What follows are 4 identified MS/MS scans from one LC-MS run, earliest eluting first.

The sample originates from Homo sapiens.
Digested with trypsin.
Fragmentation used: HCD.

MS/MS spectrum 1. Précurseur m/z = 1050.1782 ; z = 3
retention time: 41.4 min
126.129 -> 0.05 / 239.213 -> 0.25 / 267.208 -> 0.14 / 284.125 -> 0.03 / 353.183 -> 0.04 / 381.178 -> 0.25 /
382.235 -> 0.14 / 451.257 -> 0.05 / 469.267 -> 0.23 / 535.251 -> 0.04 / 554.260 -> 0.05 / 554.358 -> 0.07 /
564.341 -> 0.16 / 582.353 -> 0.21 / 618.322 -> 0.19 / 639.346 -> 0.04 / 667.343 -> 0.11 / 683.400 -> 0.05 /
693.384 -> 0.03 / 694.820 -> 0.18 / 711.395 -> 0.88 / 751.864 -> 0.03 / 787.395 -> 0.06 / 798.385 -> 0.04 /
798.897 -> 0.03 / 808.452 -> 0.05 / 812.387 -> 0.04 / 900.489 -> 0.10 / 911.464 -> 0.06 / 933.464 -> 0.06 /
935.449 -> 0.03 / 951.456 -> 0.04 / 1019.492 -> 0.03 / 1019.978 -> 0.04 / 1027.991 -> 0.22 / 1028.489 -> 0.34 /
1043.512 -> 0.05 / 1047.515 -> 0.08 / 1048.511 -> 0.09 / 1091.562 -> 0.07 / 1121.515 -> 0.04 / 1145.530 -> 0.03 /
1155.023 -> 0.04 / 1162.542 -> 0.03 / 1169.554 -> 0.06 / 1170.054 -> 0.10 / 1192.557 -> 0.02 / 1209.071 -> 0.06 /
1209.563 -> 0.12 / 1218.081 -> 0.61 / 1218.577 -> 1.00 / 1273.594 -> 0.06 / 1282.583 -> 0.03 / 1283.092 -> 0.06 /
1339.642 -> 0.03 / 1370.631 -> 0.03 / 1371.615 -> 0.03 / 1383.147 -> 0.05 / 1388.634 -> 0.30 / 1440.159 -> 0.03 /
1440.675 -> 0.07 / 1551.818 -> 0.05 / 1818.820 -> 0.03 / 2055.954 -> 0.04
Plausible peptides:
- [Carbamyl]-LLDSLEPPGEPGPSTNIPENDTVDGREEK (90%)
Marked peaks:
126.129 -> 0.05 n/a / 239.213 -> 0.25 n/a / 267.208 -> 0.14 n/a / 284.125 -> 0.03 int PGE / 353.183 -> 0.04 n/a / 381.178 -> 0.25 int EPPG /
382.235 -> 0.14 n/a / 451.257 -> 0.05 n/a / 469.267 -> 0.23 n/a / 535.251 -> 0.04 int PPGEPG / 554.260 -> 0.05 int PGPSTN / 554.358 -> 0.07 n/a /
564.341 -> 0.16 n/a / 582.353 -> 0.21 n/a / 618.322 -> 0.19 y5 / 639.346 -> 0.04 n/a / 667.343 -> 0.11 n/a / 683.400 -> 0.05 n/a /
693.384 -> 0.03 n/a / 694.820 -> 0.18 y12(2+) / 711.395 -> 0.88 n/a / 751.864 -> 0.03 n/a / 787.395 -> 0.06 n/a / 798.385 -> 0.04 n/a /
798.897 -> 0.03 n/a / 808.452 -> 0.05 n/a / 812.387 -> 0.04 n/a / 900.489 -> 0.10 n/a / 911.464 -> 0.06 n/a / 933.464 -> 0.06 y8 /
935.449 -> 0.03 n/a / 951.456 -> 0.04 n/a / 1019.492 -> 0.03 n/a / 1019.978 -> 0.04 n/a / 1027.991 -> 0.22 y19(2+) / 1028.489 -> 0.34 y19(2+) M+1 /
1043.512 -> 0.05 n/a / 1047.515 -> 0.08 n/a / 1048.511 -> 0.09 y9 / 1091.562 -> 0.07 n/a / 1121.515 -> 0.04 n/a / 1145.530 -> 0.03 n/a /
1155.023 -> 0.04 n/a / 1162.542 -> 0.03 y10 / 1169.554 -> 0.06 y22(2+) / 1170.054 -> 0.10 y22(2+) M+1 / 1192.557 -> 0.02 n/a / 1209.071 -> 0.06 y23-H2O(2+) /
1209.563 -> 0.12 y23-NH3(2+) / 1218.081 -> 0.61 y23(2+) / 1218.577 -> 1.00 y23(2+) M+1 / 1273.594 -> 0.06 y24-H2O(2+) / 1282.583 -> 0.03 y24(2+) / 1283.092 -> 0.06 y24(2+) M+1 /
1339.642 -> 0.03 n/a / 1370.631 -> 0.03 y12-H2O / 1371.615 -> 0.03 y12-NH3 / 1383.147 -> 0.05 n/a / 1388.634 -> 0.30 y12 / 1440.159 -> 0.03 y27(2+) /
1440.675 -> 0.07 n/a / 1551.818 -> 0.05 n/a / 1818.820 -> 0.03 n/a / 2055.954 -> 0.04 n/a

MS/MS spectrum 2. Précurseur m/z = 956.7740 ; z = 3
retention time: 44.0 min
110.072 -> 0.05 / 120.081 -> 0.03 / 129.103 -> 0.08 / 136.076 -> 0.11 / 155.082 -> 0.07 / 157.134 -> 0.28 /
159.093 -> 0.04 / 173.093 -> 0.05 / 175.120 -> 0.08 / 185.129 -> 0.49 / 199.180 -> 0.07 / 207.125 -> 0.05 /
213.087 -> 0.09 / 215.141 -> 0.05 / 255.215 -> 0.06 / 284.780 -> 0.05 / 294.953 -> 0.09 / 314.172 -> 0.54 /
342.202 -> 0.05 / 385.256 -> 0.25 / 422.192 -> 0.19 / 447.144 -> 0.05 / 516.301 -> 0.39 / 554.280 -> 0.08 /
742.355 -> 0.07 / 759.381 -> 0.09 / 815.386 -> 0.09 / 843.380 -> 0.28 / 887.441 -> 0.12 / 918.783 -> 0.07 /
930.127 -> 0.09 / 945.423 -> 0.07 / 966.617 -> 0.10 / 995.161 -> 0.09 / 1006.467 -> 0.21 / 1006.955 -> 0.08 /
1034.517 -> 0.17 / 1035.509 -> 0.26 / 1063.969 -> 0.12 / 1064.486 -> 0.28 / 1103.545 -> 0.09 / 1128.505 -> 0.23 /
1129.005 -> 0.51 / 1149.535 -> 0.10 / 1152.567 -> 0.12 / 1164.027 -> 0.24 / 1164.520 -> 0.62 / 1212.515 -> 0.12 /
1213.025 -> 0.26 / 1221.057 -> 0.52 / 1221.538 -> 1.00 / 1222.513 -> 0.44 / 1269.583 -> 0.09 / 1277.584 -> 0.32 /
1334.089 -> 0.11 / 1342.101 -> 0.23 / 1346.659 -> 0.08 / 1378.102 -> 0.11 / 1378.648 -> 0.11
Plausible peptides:
- LAELNAEDQNRWDYDFQQDMPLR as its M+1 isotope (90%)
Marked peaks:
110.072 -> 0.05 n/a / 120.081 -> 0.03 imm. F / 129.103 -> 0.08 n/a / 136.076 -> 0.11 imm. Y / 155.082 -> 0.07 n/a / 157.134 -> 0.28 a2 /
159.093 -> 0.04 imm. W / 173.093 -> 0.05 n/a / 175.120 -> 0.08 y1 / 185.129 -> 0.49 b2 / 199.180 -> 0.07 n/a / 207.125 -> 0.05 n/a /
213.087 -> 0.09 n/a / 215.141 -> 0.05 n/a / 255.215 -> 0.06 n/a / 284.780 -> 0.05 n/a / 294.953 -> 0.09 n/a / 314.172 -> 0.54 b3 /
342.202 -> 0.05 n/a / 385.256 -> 0.25 y3 / 422.192 -> 0.19 n/a / 447.144 -> 0.05 n/a / 516.301 -> 0.39 y4 / 554.280 -> 0.08 n/a /
742.355 -> 0.07 y6-NH3 / 759.381 -> 0.09 y6 / 815.386 -> 0.09 n/a / 843.380 -> 0.28 n/a / 887.441 -> 0.12 y7 / 918.783 -> 0.07 n/a /
930.127 -> 0.09 n/a / 945.423 -> 0.07 n/a / 966.617 -> 0.10 n/a / 995.161 -> 0.09 n/a / 1006.467 -> 0.21 y15(2+) / 1006.955 -> 0.08 n/a /
1034.517 -> 0.17 y8 / 1035.509 -> 0.26 n/a / 1063.969 -> 0.12 y16(2+) / 1064.486 -> 0.28 n/a / 1103.545 -> 0.09 n/a / 1128.505 -> 0.23 y17(2+) /
1129.005 -> 0.51 y17(2+) M+1 / 1149.535 -> 0.10 y9 / 1152.567 -> 0.12 n/a / 1164.027 -> 0.24 y18(2+) / 1164.520 -> 0.62 y18(2+) M+1 / 1212.515 -> 0.12 y19-NH3(2+) /
1213.025 -> 0.26 y19-NH3(2+) M+1 / 1221.057 -> 0.52 n/a / 1221.538 -> 1.00 n/a / 1222.513 -> 0.44 n/a / 1269.583 -> 0.09 n/a / 1277.584 -> 0.32 y20(2+) /
1334.089 -> 0.11 n/a / 1342.101 -> 0.23 y21(2+) / 1346.659 -> 0.08 n/a / 1378.102 -> 0.11 n/a / 1378.648 -> 0.11 n/a

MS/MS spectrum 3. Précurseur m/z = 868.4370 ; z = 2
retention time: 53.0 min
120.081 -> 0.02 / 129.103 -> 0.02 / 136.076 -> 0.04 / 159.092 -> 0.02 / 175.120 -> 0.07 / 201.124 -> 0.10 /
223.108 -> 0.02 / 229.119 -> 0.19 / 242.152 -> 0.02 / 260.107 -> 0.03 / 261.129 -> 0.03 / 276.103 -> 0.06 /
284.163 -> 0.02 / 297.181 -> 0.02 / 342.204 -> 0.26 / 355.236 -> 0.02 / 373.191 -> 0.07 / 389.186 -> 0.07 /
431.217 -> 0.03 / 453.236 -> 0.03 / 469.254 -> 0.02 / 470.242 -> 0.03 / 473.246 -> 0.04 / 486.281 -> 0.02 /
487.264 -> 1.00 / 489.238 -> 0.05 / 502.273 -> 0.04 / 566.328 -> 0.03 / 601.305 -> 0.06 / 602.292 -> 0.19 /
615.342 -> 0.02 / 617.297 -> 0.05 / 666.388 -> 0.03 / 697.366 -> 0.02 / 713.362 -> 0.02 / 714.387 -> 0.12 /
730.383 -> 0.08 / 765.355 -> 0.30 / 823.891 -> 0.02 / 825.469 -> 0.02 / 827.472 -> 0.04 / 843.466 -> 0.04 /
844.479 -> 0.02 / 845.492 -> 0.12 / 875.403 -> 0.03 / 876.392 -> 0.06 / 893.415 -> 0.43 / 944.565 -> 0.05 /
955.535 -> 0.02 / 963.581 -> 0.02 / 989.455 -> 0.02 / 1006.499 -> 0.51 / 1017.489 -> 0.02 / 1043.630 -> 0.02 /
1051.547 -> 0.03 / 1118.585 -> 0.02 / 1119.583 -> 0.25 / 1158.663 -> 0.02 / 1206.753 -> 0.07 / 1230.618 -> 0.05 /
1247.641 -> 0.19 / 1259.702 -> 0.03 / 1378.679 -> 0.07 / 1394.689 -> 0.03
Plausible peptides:
- DLLM[Oxidation]QLLQYDPSQR (99%)
Marked peaks:
120.081 -> 0.02 n/a / 129.103 -> 0.02 n/a / 136.076 -> 0.04 imm. Y / 159.092 -> 0.02 n/a / 175.120 -> 0.07 y1 / 201.124 -> 0.10 a2 /
223.108 -> 0.02 n/a / 229.119 -> 0.19 b2 / 242.152 -> 0.02 int QL / 260.107 -> 0.03 n/a / 261.129 -> 0.03 int LM[Oxidation] / 276.103 -> 0.06 int M[Oxidation]Q /
284.163 -> 0.02 n/a / 297.181 -> 0.02 n/a / 342.204 -> 0.26 b3 / 355.236 -> 0.02 int QLL / 373.191 -> 0.07 n/a / 389.186 -> 0.07 int LM[Oxidation]Q /
431.217 -> 0.03 n/a / 453.236 -> 0.03 n/a / 469.254 -> 0.02 y4-H2O / 470.242 -> 0.03 y4-NH3 / 473.246 -> 0.04 n/a / 486.281 -> 0.02 n/a /
487.264 -> 1.00 y4 / 489.238 -> 0.05 b4 / 502.273 -> 0.04 int LLM[Oxidation]Q / 566.328 -> 0.03 n/a / 601.305 -> 0.06 n/a / 602.292 -> 0.19 y5 /
615.342 -> 0.02 n/a / 617.297 -> 0.05 b5 / 666.388 -> 0.03 b6-CH4SO / 697.366 -> 0.02 n/a / 713.362 -> 0.02 b6-NH3 / 714.387 -> 0.12 n/a /
730.383 -> 0.08 b6 / 765.355 -> 0.30 y6 / 823.891 -> 0.02 n/a / 825.469 -> 0.02 n/a / 827.472 -> 0.04 n/a / 843.466 -> 0.04 b7 /
844.479 -> 0.02 n/a / 845.492 -> 0.12 n/a / 875.403 -> 0.03 y7-H2O / 876.392 -> 0.06 y7-NH3 / 893.415 -> 0.43 y7 / 944.565 -> 0.05 n/a /
955.535 -> 0.02 n/a / 963.581 -> 0.02 n/a / 989.455 -> 0.02 n/a / 1006.499 -> 0.51 y8 / 1017.489 -> 0.02 n/a / 1043.630 -> 0.02 n/a /
1051.547 -> 0.03 n/a / 1118.585 -> 0.02 n/a / 1119.583 -> 0.25 y9 / 1158.663 -> 0.02 n/a / 1206.753 -> 0.07 n/a / 1230.618 -> 0.05 y10-NH3 /
1247.641 -> 0.19 y10 / 1259.702 -> 0.03 n/a / 1378.679 -> 0.07 n/a / 1394.689 -> 0.03 y11

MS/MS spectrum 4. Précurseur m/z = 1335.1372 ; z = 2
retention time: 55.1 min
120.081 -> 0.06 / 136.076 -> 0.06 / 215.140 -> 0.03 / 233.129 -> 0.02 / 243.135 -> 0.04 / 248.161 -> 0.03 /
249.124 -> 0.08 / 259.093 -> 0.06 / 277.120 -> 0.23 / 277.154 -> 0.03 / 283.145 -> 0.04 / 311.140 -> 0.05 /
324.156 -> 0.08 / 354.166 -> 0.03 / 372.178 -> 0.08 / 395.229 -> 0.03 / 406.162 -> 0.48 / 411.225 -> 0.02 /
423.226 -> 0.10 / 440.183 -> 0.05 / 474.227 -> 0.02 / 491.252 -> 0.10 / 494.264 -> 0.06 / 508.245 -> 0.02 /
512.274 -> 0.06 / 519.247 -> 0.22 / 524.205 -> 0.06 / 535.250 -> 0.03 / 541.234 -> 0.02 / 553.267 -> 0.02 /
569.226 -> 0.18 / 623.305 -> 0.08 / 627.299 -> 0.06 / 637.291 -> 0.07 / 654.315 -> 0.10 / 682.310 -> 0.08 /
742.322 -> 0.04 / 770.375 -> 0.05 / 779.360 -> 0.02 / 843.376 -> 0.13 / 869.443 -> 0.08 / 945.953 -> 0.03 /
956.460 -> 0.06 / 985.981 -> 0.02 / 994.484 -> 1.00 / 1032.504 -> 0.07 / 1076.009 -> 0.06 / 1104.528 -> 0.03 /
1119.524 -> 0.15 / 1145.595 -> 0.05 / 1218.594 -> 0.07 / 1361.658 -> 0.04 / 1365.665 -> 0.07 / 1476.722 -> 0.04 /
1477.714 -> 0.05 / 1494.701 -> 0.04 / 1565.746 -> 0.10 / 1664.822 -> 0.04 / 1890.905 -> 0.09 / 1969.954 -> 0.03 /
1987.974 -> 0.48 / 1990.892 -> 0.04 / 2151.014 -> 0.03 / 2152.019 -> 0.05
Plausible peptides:
- FEEIYPPEVAEFVYITDDTYTK (99%)
Marked peaks:
120.081 -> 0.06 imm. F / 136.076 -> 0.06 imm. Y / 215.140 -> 0.03 int IT / 233.129 -> 0.02 n/a / 243.135 -> 0.04 int EI / 248.161 -> 0.03 y2 /
249.124 -> 0.08 a2 / 259.093 -> 0.06 int EE / 277.120 -> 0.23 b2 / 277.154 -> 0.03 int IY / 283.145 -> 0.04 n/a / 311.140 -> 0.05 n/a /
324.156 -> 0.08 int PPE / 354.166 -> 0.03 int EEI-H2O / 372.178 -> 0.08 int EEI / 395.229 -> 0.03 n/a / 406.162 -> 0.48 b3 / 411.225 -> 0.02 y3 /
423.226 -> 0.10 int PPEV / 440.183 -> 0.05 n/a / 474.227 -> 0.02 n/a / 491.252 -> 0.10 a4 / 494.264 -> 0.06 y4-H2O / 508.245 -> 0.02 n/a /
512.274 -> 0.06 y4 / 519.247 -> 0.22 b4 / 524.205 -> 0.06 n/a / 535.250 -> 0.03 n/a / 541.234 -> 0.02 n/a / 553.267 -> 0.02 n/a /
569.226 -> 0.18 n/a / 623.305 -> 0.08 int PPEVAE / 627.299 -> 0.06 y5 / 637.291 -> 0.07 n/a / 654.315 -> 0.10 a5 / 682.310 -> 0.08 b5 /
742.322 -> 0.04 y6 / 770.375 -> 0.05 n/a / 779.360 -> 0.02 b6 / 843.376 -> 0.13 y7 / 869.443 -> 0.08 n/a / 945.953 -> 0.03 y16(2+) /
956.460 -> 0.06 y8 / 985.981 -> 0.02 y17-NH3(2+) / 994.484 -> 1.00 y17(2+) / 1032.504 -> 0.07 n/a / 1076.009 -> 0.06 y18(2+) / 1104.528 -> 0.03 b9 /
1119.524 -> 0.15 y9 / 1145.595 -> 0.05 n/a / 1218.594 -> 0.07 y10 / 1361.658 -> 0.04 n/a / 1365.665 -> 0.07 y11 / 1476.722 -> 0.04 n/a /
1477.714 -> 0.05 n/a / 1494.701 -> 0.04 y12 / 1565.746 -> 0.10 y13 / 1664.822 -> 0.04 y14 / 1890.905 -> 0.09 y16 / 1969.954 -> 0.03 y17-H2O /
1987.974 -> 0.48 y17 / 1990.892 -> 0.04 n/a / 2151.014 -> 0.03 y18 / 2152.019 -> 0.05 y18 M+1